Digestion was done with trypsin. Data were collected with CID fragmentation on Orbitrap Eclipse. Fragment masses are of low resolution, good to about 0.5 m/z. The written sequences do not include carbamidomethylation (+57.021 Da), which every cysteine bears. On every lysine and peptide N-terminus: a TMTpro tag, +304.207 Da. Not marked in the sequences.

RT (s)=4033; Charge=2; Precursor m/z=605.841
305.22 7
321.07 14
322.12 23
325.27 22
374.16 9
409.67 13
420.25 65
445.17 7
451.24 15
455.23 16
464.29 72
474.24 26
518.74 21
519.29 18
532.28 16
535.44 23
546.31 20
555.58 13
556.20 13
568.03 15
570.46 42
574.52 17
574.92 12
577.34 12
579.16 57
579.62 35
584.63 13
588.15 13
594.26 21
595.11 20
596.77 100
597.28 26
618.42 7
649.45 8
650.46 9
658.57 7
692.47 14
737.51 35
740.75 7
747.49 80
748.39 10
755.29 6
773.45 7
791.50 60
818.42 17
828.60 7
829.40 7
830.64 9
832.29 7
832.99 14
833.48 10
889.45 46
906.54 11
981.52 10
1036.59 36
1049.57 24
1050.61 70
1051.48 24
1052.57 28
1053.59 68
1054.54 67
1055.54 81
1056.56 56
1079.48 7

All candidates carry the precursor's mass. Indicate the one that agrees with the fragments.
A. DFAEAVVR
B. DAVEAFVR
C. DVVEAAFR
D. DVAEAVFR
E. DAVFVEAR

Selected: C, DVVEAAFR. A count of matched b and y ions gives 3 for A, 3 for B, 11 for C, 7 for D and 5 for E.

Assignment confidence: confident
Assignments: 596.77 [parent-H2O^2], 747.49 [b4], 464.29 [y4], 420.25 [b1], 791.50 [y7], 889.45 [b6], 1036.59 [b7], 322.12 [y2], 519.29 [b2], 818.42 [b5], 692.47 [y6], 748.39 [b4 isotope], 305.22 [y2-NH3], 773.45 [y7-H2O], 618.42 [b3]